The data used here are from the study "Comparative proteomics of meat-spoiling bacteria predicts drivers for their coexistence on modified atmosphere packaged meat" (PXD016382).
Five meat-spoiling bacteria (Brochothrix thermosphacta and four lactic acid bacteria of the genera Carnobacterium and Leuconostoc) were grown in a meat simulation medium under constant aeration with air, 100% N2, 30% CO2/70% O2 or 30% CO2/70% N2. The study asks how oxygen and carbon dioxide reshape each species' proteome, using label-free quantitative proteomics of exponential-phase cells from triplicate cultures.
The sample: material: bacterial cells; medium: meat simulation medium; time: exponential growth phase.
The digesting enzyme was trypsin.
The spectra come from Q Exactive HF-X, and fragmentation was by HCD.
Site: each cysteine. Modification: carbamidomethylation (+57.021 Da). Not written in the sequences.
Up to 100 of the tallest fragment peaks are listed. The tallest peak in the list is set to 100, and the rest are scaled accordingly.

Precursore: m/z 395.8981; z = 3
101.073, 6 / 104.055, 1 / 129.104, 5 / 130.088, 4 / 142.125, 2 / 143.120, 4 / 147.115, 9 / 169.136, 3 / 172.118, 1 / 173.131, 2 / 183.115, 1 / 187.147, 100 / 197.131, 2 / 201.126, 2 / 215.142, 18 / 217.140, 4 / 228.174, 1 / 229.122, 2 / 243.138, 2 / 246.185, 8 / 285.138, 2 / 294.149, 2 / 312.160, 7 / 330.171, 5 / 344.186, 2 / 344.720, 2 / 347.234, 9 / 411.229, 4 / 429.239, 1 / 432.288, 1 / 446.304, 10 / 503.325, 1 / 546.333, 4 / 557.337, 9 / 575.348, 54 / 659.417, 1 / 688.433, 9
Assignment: FHPTVTASVVK
Estimated probability: 90%
Modifications: none | Formula: C55H88N14O15 | Backbone bonds with an ion: 6 of 10 | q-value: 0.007 | Precursor neutral mass: 1184.672 Da | Stretches of unproven order: F1-H2, P3-T6
Assigned peaks:
147.115: y1
246.185: y2
173.131: y3^2
432.288: y4
503.325: y5
285.138: b2
129.104: y1-H2O
130.088: y1-NH3
228.174: y2-H2O
Looks chimeric with: TLEVTVK, charge 2, m/z 395.25; its peaks: b2 215.142, b3 344.186, y3 347.234, y4 446.304, y5 575.348, y6 688.433